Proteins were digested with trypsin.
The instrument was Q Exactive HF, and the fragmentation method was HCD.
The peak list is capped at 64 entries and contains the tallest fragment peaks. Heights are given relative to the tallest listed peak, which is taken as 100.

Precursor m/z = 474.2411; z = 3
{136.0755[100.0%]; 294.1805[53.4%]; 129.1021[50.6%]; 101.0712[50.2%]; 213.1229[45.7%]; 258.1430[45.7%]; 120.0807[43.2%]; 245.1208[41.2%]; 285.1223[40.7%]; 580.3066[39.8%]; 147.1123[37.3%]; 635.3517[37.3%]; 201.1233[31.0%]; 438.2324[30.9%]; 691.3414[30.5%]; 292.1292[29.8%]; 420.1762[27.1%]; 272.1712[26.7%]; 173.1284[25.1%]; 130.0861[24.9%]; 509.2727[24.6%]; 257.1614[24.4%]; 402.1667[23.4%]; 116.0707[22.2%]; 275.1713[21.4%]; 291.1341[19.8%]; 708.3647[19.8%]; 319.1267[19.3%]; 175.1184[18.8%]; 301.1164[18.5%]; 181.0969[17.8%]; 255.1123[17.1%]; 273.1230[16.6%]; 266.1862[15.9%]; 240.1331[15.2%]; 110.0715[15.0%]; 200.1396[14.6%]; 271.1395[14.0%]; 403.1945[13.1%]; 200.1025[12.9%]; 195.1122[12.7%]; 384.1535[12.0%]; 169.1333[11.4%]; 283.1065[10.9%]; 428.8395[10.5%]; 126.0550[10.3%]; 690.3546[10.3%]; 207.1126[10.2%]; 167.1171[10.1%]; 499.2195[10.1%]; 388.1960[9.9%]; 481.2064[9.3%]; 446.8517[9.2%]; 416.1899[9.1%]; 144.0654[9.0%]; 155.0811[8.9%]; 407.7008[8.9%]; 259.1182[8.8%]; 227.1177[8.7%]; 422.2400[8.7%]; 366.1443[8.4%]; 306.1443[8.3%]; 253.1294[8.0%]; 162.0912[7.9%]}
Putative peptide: (ac)-EFTPPVQAAYQK (80%)
Interpreted peaks: Imm-Y 136.0755, internal PPV 294.1805, y1-H2O 129.1021, Imm-Q 101.0712, y2-NH3 258.1430, Imm-F 120.0807, y5 580.3066, y1 147.1123, y3 438.2324, y6-NH3 691.3414, b3 420.1762, y1-NH3 130.0861, y4 509.2727, y2-H2O 257.1614, b3-H2O 402.1667, y2 275.1713, a2 291.1341, y6 708.3647, b2 319.1267, b2-H2O 301.1164, internal QAA 271.1395, b4-H2O 499.2195, a1 144.0654, internal PPVQ 422.2400, internal AAY 306.1443